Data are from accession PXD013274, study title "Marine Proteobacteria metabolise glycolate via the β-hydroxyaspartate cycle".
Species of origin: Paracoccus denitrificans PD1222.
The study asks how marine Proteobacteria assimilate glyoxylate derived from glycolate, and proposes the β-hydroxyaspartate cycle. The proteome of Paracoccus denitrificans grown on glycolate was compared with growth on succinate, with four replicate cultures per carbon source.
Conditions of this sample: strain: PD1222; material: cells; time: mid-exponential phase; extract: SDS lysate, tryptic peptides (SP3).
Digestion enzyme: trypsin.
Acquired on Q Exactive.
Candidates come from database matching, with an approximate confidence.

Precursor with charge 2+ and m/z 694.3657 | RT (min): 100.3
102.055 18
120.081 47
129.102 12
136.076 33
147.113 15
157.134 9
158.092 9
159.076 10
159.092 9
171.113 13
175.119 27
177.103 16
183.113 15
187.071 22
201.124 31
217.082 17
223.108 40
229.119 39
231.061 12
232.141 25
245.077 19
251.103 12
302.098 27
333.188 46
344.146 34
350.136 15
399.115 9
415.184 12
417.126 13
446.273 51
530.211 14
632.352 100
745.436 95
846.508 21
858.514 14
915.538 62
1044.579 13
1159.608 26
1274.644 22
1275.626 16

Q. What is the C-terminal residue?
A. Arginine, symbol R.

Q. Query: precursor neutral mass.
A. 1386.717 Da, the result of (m/z minus 1.00728) times 2.

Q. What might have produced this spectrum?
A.
  LDDEGLLWITGR [0.99]

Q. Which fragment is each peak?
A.
* 175.119 = y1
* 232.141 = y2
* 333.188 = y3
* 446.273 = y4
* 632.352 = y5
* 745.436 = y6
* 858.514 = y7
* 915.538 = y8
* 1044.579 = y9
* 1159.608 = y10
* 1274.644 = y11
* 229.119 = b2
* 344.146 = b3
* 530.211 = b5
* 158.092 = y1-17
* 201.124 = a2
* 159.076 = int(TG)
* 171.113 = int(GL)
* 187.071 = int(EG)
* 217.082 = int(DE-28)
* 231.061 = int(DD)
* 245.077 = int(DE)
* 302.098 = int(DEG)
* 415.184 = int(DEGL)
* 417.126 = int(DDEG)
* 102.055 = immonium E
* 159.092 = immonium W

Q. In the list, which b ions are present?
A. b2, b3 and b5.

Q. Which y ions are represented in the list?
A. y1, y2, y3, y4, y5, y6, y7, y8, y9, y10 and y11.

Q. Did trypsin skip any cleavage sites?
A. None present.